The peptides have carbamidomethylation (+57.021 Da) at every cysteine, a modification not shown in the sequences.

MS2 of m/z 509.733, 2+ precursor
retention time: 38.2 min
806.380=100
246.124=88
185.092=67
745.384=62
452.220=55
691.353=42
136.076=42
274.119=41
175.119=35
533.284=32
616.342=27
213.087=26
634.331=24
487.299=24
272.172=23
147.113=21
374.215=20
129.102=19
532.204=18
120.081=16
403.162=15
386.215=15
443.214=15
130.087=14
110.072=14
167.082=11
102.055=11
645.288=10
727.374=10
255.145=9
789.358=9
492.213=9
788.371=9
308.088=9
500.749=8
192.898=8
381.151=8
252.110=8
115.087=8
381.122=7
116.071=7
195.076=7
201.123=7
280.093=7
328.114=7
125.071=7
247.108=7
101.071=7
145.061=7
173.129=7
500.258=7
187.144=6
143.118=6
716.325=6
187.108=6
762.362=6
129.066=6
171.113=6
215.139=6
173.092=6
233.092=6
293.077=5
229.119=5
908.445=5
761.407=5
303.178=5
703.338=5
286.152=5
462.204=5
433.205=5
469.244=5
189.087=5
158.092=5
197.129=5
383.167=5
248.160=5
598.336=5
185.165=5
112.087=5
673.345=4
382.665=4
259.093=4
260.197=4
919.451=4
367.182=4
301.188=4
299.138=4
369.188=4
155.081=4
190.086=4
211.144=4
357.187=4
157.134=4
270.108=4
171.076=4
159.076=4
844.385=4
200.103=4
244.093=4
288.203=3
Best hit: DPN[+0.9840]GTFNPR
Confidence in the match: very strong
Bond coverage: 8 of 8; From protein: 1-phosphatidylinositol 4,5-bisphosphate phosphodiesterase delta-1 (PLCD1, P51178); Location: 610-618; Organism: Homo sapiens; Residues whose order the peaks leave open: none
Peak labels:
mz,ion
175.119,y1
272.172,y2
386.215,y3
533.284,y4
634.331,y5
691.353,y6
806.380,y7
452.220,y8++
213.087,b2
328.114,b3
158.092,y1-NH3
255.145,y2-NH3
369.188,y3-NH3
673.345,y6-H2O
788.371,y7-H2O
789.358,y7-NH3
443.214,y8-H2O++
195.076,b2-H2O
185.092,a2
270.108,int(PN[+0.9840]G)
112.087,immonium R-NH3
120.081,immonium F

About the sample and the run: organism=Homo sapiens. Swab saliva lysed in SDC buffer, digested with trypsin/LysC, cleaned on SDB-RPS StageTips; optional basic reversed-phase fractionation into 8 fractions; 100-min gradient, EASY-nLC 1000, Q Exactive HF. Experimental condition: material: saliva; clinical group: healthy; fraction: 4. The digesting enzyme was trypsin. Fragmentation: HCD.